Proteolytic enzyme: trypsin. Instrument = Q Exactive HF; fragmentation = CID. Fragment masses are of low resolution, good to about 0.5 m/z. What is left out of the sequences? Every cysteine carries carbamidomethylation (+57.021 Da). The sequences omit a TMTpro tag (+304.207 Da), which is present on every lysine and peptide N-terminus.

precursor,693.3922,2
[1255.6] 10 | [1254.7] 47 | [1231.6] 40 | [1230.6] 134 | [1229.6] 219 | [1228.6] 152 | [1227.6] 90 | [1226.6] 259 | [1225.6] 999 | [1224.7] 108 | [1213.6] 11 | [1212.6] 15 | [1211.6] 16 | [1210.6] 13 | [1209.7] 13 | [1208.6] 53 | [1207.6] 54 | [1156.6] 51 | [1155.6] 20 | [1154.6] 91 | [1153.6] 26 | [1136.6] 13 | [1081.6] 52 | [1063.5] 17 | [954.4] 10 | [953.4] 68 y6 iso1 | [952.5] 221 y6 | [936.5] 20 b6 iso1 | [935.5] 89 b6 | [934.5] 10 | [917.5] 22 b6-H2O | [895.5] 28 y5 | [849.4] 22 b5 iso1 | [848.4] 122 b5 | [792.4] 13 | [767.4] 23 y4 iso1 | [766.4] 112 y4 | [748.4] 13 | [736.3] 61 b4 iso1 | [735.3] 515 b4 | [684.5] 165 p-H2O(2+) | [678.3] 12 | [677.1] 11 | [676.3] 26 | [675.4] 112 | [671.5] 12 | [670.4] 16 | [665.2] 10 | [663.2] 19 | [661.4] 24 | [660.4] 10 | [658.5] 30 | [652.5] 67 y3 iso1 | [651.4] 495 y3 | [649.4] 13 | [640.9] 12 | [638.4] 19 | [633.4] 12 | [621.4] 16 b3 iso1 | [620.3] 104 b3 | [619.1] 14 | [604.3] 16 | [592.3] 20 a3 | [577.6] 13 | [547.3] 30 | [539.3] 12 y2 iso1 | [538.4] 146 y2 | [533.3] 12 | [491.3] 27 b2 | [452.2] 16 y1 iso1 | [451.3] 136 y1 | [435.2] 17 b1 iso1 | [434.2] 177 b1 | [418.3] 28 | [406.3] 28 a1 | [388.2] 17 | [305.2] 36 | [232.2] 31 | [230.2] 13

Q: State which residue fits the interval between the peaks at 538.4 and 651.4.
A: gap=113.0; residue=leucine or isoleucine (L/I); residue mass=113.1

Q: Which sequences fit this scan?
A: EGEDLSK - 0.99

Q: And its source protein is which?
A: Interleukin-13 receptor subunit alpha-2 (IL13RA2, Q14627), residues 332 to 338; it is shared, with other genes numbering 1.

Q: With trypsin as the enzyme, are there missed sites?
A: None present.

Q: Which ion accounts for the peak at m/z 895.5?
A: The annotation at m/z 895.5 is y5, which stands for the last 5 residues (EDLSK), charge 1+.